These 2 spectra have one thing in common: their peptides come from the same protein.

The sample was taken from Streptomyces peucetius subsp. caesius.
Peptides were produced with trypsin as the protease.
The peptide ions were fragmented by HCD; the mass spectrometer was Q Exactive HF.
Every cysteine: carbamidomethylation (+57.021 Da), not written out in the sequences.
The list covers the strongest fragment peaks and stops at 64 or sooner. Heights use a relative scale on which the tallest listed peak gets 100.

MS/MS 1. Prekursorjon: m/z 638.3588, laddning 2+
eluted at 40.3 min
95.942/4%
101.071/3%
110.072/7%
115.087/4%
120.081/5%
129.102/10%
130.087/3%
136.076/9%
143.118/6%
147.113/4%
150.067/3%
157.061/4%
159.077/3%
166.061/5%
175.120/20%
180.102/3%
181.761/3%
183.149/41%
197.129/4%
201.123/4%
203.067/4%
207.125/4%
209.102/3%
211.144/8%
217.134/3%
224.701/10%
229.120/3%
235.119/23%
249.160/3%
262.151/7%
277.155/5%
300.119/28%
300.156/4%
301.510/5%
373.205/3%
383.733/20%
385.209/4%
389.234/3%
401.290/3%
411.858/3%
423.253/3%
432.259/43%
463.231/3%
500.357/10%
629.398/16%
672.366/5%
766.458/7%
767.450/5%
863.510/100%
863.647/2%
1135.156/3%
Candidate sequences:
1) SDPIPHEVLLR, confident
Explained peaks: 110.072 imm(H), 175.120 y1, 183.149 PI-CO internal, 201.123 EV-CO internal, 203.067 b2, 207.125 PH-CO internal, 211.144 PI internal, 229.120 EV internal, 235.119 PH internal, 300.119 b3, 383.733 y6²⁺, 401.290 y3, 423.253 y7-H2O²⁺, 432.259 y7²⁺, 463.231 PHEV internal, 500.357 y4, 629.398 y5, 766.458 y6, 863.510 y7

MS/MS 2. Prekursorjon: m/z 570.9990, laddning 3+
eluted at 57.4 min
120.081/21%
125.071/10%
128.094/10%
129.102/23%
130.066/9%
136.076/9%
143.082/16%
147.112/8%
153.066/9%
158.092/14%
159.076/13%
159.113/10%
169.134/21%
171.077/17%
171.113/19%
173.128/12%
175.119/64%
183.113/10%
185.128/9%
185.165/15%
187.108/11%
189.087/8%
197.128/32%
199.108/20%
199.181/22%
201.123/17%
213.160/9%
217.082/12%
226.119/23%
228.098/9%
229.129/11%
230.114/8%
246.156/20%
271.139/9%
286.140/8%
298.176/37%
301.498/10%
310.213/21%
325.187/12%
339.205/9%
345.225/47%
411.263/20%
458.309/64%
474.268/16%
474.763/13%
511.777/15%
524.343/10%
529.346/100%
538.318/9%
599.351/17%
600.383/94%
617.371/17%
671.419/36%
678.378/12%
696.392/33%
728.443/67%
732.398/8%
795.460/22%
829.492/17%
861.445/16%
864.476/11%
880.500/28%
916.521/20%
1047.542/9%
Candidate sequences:
1) TPVILDGVSTGAAALVAR, confident
Explained peaks: 143.082 AA internal, 158.092 y1-NH3, 159.076 TG internal, 159.113 VS-CO internal, 169.134 PV-CO internal, 171.077 ST-H2O internal, 171.113 a2, 175.119 y1, 185.128 AL internal, 185.165 VI-CO internal, 187.108 VS internal, 189.087 ST internal, 197.128 PV internal, 199.108 b2, 213.160 VI internal, 229.129 y2-NH3, 230.114 TGA internal, 246.156 y2, 271.139 GAAA internal, 286.140 LDG internal, 298.176 b3, 310.213 PVI internal, 345.225 y3, 411.263 b4, 458.309 y4, 524.343 b5, 529.346 y5, 600.383 y6, 671.419 y7, 678.378 b7-H2O, 696.392 b7, 728.443 y8, 795.460 b8, 829.492 y9, 864.476 b9-H2O, 916.521 y10

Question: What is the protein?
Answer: Nicotinate-nucleotide--dimethylbenzimidazole phosphoribosyltransferase (cobT, A0ABY6I4E2).

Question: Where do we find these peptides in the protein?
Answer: SDPIPHEVLLR (745-755), TPVILDGVSTGAAALVAR (1200-1217).

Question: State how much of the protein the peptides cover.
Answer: Coverage by residue: 29 of 1291 (2%).